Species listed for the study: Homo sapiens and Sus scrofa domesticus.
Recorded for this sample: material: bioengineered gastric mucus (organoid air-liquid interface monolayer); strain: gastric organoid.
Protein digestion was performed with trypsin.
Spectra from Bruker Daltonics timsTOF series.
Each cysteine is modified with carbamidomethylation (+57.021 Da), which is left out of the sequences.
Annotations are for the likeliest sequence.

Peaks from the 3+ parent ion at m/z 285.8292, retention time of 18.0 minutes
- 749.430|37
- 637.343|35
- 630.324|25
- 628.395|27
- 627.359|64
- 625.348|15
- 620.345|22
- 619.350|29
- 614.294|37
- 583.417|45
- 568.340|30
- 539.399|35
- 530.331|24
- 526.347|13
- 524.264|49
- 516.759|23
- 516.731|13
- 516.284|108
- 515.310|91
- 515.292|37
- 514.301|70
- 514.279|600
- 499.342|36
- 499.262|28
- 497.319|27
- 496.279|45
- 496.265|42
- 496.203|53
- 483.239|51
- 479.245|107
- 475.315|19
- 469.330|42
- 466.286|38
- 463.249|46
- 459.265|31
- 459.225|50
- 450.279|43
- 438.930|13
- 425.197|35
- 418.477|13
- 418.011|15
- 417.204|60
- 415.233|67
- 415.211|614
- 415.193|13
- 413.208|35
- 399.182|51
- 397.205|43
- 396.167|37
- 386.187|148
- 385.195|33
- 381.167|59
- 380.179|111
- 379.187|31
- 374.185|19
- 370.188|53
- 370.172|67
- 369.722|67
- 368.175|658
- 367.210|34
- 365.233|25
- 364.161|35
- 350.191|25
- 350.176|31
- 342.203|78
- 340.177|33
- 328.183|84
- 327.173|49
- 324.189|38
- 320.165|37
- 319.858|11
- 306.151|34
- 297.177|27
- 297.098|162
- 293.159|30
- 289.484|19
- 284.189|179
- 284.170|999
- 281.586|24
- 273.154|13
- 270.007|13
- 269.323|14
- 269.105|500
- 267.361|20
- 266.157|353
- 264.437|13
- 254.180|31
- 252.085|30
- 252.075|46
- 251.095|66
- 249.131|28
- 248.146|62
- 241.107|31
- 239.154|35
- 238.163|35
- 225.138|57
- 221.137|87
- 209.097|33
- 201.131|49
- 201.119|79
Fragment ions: {"y2": 284.170, "y3": 415.211, "y4": 514.279, "y5": 627.359, "b3": 342.203, "y4-H2O": 496.265, "y4-NH3++": 249.131, "b3-H2O": 324.189, "VMH internal": 368.175, "DIVM internal": 459.225}
Best match: LDIVMHK (moderate)